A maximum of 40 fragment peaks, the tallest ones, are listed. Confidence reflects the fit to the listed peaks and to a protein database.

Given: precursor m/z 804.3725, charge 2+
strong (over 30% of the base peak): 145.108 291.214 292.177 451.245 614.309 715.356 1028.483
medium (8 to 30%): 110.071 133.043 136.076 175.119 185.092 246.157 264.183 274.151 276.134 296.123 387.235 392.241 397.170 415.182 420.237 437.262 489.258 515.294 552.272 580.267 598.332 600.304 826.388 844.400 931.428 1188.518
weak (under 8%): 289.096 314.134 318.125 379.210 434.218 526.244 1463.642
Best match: (+144.10)-FQC(+57.02)PSETYC(+57.02)K(+144.10) 0.99
Theoretical neutral mass: 1606.7363 Da | Explained intensity: 77% | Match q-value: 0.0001 | Order taken from the database: none
What each peak is: immonium C(cam) at 133.043, immonium Y at 136.076, whole tag at 145.108, int. PS at 185.092, a1+ at 264.183, int. QC(+57.02) at 289.096, y1+ at 291.214, b1+ at 292.177, int. PSE-H2O at 296.123, int. PSE at 314.134, a2+ at 392.241, int. PSET at 415.182, b2+ at 420.237, y2-NH3+ at 434.218, y2+ at 451.245, a3+ at 552.272, b3+ at 580.267, y3+ at 614.309, y4+ at 715.356, y5-H2O+ at 826.388, y5+ at 844.400, y6+ at 931.428, y7+ at 1028.483, y8+ at 1188.518

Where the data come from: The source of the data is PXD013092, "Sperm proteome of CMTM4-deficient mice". Sample from Mus musculus. The sample: material: sperm; itraq mix: Cmtm4 knockout and wild type. Digestion protease: trypsin. Spectra were acquired on Q Exactive.